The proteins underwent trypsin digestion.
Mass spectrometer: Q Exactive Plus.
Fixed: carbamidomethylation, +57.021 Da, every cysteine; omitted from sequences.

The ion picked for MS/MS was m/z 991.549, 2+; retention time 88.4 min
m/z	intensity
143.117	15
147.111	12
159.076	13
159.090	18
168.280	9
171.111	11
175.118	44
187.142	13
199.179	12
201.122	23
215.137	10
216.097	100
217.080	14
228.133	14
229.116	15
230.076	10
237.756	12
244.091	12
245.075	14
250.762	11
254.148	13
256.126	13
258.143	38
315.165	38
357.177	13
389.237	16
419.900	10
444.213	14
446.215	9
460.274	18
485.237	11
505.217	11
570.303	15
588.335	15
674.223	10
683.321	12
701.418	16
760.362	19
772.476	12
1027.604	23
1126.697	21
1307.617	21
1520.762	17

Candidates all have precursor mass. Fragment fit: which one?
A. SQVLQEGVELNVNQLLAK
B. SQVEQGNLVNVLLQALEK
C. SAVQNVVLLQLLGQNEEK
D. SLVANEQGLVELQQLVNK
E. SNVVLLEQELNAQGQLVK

The answer is B, SQVEQGNLVNVLLQALEK.

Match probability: 99%
Fragment ions:
216.097,b_2+
258.143,y_2-H2O+
315.165,b_3+
1027.604,y_9+
201.122,int(VE-CO)
1126.697,y_10+
460.274,y_4+
389.237,y_3+
701.418,y_6+
229.116,int(VE)
588.335,y_5+
444.213,b_4+
228.133,int(QV)
357.177,int(QVE)
147.111,y_1+
485.237,int(QVEQ)